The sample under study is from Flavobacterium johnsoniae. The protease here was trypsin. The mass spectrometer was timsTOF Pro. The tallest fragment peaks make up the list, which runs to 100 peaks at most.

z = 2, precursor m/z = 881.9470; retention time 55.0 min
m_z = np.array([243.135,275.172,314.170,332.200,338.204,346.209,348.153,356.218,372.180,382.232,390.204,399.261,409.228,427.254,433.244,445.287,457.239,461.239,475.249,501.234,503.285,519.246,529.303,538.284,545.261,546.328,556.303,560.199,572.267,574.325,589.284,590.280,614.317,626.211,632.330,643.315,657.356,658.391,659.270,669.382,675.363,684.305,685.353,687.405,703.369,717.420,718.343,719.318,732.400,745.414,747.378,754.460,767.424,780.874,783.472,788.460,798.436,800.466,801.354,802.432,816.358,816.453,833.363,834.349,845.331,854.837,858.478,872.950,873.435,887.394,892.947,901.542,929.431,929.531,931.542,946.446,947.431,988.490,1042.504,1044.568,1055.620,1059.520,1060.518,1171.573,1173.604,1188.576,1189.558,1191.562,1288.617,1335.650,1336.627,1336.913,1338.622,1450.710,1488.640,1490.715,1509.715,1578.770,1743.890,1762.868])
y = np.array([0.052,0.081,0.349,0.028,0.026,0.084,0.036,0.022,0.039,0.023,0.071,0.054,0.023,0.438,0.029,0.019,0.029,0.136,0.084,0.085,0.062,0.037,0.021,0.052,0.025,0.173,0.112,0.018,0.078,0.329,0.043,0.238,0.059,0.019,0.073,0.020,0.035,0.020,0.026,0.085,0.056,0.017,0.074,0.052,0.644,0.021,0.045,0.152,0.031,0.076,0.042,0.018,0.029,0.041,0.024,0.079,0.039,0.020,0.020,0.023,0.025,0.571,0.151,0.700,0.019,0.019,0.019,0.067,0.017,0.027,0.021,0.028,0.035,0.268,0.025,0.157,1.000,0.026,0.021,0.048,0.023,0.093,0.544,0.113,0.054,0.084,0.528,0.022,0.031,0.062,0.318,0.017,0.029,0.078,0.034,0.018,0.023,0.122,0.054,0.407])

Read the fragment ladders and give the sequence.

The precursor ion at m/z 881.9470 carries charge 2+, so its neutral mass is 1761.879 Da.

y series (read from the C-terminus; start 19.018, water plus a proton):
y(n) 275.172: +256.154 = a gap, perhaps K + Q
y(n) 346.209: +71.037 = A
y(n) 475.249: +129.040 = E
y(n) 590.280: +115.031 = possibly D
y(n) 719.318: +129.038 = E
y(n) 834.349: +115.031 = D
y(n) 947.431: +113.082 = L/I
y(n) 1060.518: +113.087 = L/I
y(n) 1189.558: +129.040 = E
y(n) 1336.627: +147.069 = F
y(n) 1578.770: +242.143 = a gap, perhaps E + L/I, or K + N
The whole peptide (MH+) lies 184.12 above the last y ion, matching a gap, perhaps A + L/I

Take a proton (1.007) as the start and read the b series from the N-terminus:
b(n) 314.170: +313.163 = a gap, left open
b(n) 427.254: +113.084 = L/I
b(n) 574.325: +147.071 = F
b(n) 703.369: +129.044 = E
b(n) 816.453: +113.084 = L/I
b(n) 929.531: +113.078 = L/I
b(n) 1044.568: +115.037 = D
b(n) 1173.604: +129.036 = E
b(n) 1288.617: +115.013 = possibly D

From b 314.170, y 1578.770 and the neutral mass: 129.05 = E

So far the sequence reads [184.12 Da]ELFELLDE[115.013 Da]EA[256.154 Da], with masses in place of the unread parts. L = Leu or Ile.

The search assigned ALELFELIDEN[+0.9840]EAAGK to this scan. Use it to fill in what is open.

AL weighs 184.121, for the gap of 184.12.
N[+0.9840] weighs 115.027, for the gap of 115.013.
AGK weighs 256.154, for the gap of 256.154.
The whole peptide comes to 1761.867 Da, against 1761.879 measured.

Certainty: 0.99
Peak labels: {"internal LE": 243.135, "y3": 275.172, "b3": 314.170, "y4": 346.209, "internal LEL": 356.218, "internal ELF": 390.204, "a4": 399.261, "b4": 427.254, "y5-H2O": 457.239, "y5": 475.249, "internal LELF": 503.285, "internal ELFE": 519.246, "a5": 546.328, "y6-H2O": 572.267, "b5": 574.325, "y6": 590.280, "b6-H2O": 685.353, "b6": 703.369, "y7": 719.318, "y14-H2O++": 780.874, "a7": 788.460, "b7-H2O": 798.436, "b7": 816.453, "y8": 834.349, "parent-H2O++": 872.950, "parent-NH3++": 873.435, "a8": 901.542, "y9-H2O": 929.431, "b8": 929.531, "y9": 947.431, "y10-H2O": 1042.504, "b9": 1044.568, "y10": 1060.518, "b10": 1173.604, "y11": 1189.558, "b11": 1288.617, "y12": 1336.627, "y14": 1578.770, "parent": 1762.868}